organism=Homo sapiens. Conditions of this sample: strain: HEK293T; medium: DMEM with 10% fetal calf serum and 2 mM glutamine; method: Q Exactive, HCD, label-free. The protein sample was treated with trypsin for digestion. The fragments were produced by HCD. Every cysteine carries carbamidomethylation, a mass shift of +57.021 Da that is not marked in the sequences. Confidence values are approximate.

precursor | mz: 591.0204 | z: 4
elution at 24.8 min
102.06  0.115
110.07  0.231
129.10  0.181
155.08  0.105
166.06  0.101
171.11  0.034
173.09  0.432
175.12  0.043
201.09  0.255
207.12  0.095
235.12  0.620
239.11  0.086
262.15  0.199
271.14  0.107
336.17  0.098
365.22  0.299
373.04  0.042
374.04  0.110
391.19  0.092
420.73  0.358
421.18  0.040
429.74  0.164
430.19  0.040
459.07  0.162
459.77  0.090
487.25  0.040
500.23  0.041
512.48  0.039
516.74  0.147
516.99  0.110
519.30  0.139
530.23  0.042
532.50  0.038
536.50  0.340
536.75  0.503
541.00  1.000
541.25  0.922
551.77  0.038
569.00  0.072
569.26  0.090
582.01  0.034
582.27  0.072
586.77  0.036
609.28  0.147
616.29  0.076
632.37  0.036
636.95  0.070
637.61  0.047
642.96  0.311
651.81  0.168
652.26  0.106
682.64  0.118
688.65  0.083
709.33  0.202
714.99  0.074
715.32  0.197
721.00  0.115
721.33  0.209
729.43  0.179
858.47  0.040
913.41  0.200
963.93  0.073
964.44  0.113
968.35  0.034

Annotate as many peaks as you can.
[(102.06, "immonium E"), (110.07, "immonium H"), (173.09, "a2+"), (175.12, "y1+"), (201.09, "b2+"), (262.15, "y2+"), (336.17, "internal PHT"), (365.22, "y6++"), (391.19, "y3+"), (420.73, "y7-H2O++"), (429.74, "y7++"), (487.25, "y8++"), (516.74, "y18++++"), (516.99, "y18++++ 13C"), (530.23, "b10++"), (541.00, "y19++++"), (541.25, "y19++++ 13C"), (551.77, "y9++"), (586.77, "precursor-NH3++++"), (609.28, "y16+++"), (616.29, "y10++"), (632.37, "y5+"), (642.96, "y17+++"), (651.81, "y11++"), (688.65, "y18+++"), (709.33, "y12++"), (721.00, "y19+++"), (721.33, "y19+++ 13C"), (729.43, "y6+"), (858.47, "y7+"), (913.41, "y16++"), (963.93, "y17++")]

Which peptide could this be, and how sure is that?
AEPHTPSSHDAEEDEPLKESR, probability 0.99